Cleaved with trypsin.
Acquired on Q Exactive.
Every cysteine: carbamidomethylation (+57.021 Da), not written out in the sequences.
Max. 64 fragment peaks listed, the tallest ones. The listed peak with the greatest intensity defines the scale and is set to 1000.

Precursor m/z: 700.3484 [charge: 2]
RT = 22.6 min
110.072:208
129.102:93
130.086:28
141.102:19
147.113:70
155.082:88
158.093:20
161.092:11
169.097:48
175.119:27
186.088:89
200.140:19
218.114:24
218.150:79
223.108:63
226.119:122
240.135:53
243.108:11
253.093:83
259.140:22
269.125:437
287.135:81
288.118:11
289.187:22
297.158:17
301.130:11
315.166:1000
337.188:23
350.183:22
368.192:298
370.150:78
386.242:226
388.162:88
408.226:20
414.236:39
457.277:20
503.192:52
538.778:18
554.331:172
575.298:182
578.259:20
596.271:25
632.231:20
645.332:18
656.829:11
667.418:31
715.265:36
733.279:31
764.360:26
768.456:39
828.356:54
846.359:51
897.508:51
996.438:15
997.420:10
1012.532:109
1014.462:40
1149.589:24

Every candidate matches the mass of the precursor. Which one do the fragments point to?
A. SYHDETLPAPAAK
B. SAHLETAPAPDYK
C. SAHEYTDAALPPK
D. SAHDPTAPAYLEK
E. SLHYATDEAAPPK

SYHDETLPAPAAK, option A. Matched fragment ions of the b and y series: 19 for A, 2 for B, 2 for C, 2 for D and 2 for E.

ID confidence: firm, 99%
Annotated peaks: {"147.113": "y1 +K", "218.150": "y2 +A", "289.187": "y3 +A", "386.242": "y4 +P", "457.277": "y5 +A", "554.331": "y6 +P", "667.418": "y7 +L", "768.456": "y8 +T", "897.508": "y9 +E", "1012.532": "y10 +D", "1149.589": "y11 +H", "575.298": "y11++", "656.829": "y12++ +Y", "388.162": "b3 +SYH", "503.192": "b4 +D", "632.231": "b5 +E", "733.279": "b6 +T", "846.359": "b7 +L", "1014.462": "b9 +PA", "129.102": "y1-H2O", "130.086": "y1-NH3", "200.140": "y2-H2O", "370.150": "b3-H2O", "715.265": "b6-H2O", "828.356": "b7-H2O", "996.438": "b9-H2O", "223.108": "a2", "240.135": "internal APA", "337.188": "internal PAPA", "408.226": "internal PAPAA", "110.072": "immonium H"}